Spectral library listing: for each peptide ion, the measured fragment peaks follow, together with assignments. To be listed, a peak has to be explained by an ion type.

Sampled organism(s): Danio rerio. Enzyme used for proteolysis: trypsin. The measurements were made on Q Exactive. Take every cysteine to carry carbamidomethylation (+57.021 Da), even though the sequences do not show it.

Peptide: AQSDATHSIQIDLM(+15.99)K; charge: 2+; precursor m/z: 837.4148
[
1267.5912/55 <b12>
1137.6187/21 <y10-64>
1100.5791/24 <y9>
1039.4788/36 <b10>
1036.5803/24 <y9-64>
911.4186/20 <b9>
899.5172/25 <y8-64>
893.4092/21 <b9-18>
805.4120/100 <precursor-64^2>
798.3355/26 <b8>
737.8669/21 <y13^2>
711.3093/20 <b7>
683.3103/23 <a7>
634.2983/21 <b12^2>
522.2585/27 <y4>
458.2594/23 <y4-64>
407.2306/24 <y3>
343.2330/24 <y3-64>
294.1482/38 <y2>
230.1497/28 <y2-64>
200.1029/49 <b2>
183.0759/31 <b2-17>
147.1127/57 <y1>
130.0856/33 <y1-17>
129.1021/67 <y1-18>
]
Chance of being right: 99%

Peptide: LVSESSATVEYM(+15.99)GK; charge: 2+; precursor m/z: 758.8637
[
1304.5634/23 <y12>
1240.5667/35 <y12-64>
1088.4908/19 <y10>
1024.4889/22 <y10-64>
1001.4544/18 <y9>
914.4269/15 <y8>
843.3904/23 <y7>
779.3962/14 <y7-64>
643.2760/26 <y5>
514.2333/21 <y4>
351.1662/23 <y3>
213.1593/51 <b2>
187.1073/25 <y2-17>
185.1643/100 <a2>
147.1125/29 <y1>
130.0862/13 <y1-17>
129.1020/27 <y1-18>
]
Chance of being right: 99%

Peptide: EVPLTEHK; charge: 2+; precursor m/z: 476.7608
[
724.4004/47 <y6>
706.3889/7 <y6-18>
627.3486/22 <y5>
609.3419/6 <y5-18>
578.2952/12 <int(PLTEH)>
514.2640/33 <y4>
496.2520/7 <y4-18>
441.2363/7 <int(PLTE)>
368.1570/6 <int(TEH)>
362.7041/71 <y6^2>
353.6991/23 <y6-18^2>
312.1935/4 <int(PLT)>
284.1725/27 <y2>
267.1100/4 <int(EH)>
266.1620/12 <y2-18>
229.1193/14 <b2>
211.1445/14 <int(PL)>
211.1087/9 <b2-18>
201.1240/100 <a2>
183.1497/36 <int(PL-28)>
147.1133/14 <y1>
130.0869/6 <y1-17>
129.1028/15 <y1-18>
110.0719/11 <H immonium>
102.0557/6 <a1>
86.0972/10 <L/I immonium>
84.0816/14 <K-17 immonium>
72.0816/13 <V immonium>
70.0660/60 <P immonium>
]
Chance of being right: 99%